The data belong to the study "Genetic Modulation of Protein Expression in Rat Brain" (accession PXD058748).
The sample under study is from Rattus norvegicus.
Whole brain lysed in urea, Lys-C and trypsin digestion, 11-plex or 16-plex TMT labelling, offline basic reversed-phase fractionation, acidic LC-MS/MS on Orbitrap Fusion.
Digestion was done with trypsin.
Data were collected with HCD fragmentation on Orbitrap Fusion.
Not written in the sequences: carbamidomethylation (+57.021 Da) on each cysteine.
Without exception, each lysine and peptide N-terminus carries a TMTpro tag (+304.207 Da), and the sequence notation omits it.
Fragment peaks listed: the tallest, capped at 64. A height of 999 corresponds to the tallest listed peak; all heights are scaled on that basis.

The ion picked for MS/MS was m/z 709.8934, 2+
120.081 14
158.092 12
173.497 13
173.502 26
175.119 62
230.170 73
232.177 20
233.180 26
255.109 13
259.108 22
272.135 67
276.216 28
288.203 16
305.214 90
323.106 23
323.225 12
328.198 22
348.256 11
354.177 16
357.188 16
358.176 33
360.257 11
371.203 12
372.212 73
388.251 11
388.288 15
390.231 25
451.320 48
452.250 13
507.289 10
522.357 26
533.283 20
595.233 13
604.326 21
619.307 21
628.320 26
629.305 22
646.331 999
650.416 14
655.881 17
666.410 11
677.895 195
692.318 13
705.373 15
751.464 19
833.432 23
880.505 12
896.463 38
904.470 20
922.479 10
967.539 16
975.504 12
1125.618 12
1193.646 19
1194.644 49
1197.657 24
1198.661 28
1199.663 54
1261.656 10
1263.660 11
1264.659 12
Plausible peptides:
1. M[Oxidation]SETQAK (high, 90%)
Modified residues: oxidation on M1; Molecular formula: C47[13C]14H105N11[15N]4O20S; Calculated mass: 1417.7732 Da; Precursor mass error: -0.7 ppm; Intensity explained: 20%; Cleavages seen: 6 of 6; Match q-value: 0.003; Precursor neutral mass: 1417.772 Da
Labelled peaks:
mz,ion
677.895,precursor-CH4SO 2+
305.214,cleaved tag
451.320,y1
522.357,y2
833.432,b5-CH4SO
604.326,b3-CH4SO
904.470,b6-CH4SO
751.464,y4
967.539,y6
705.373,b4-CH4SO
650.416,y3
452.250,b1
880.505,y5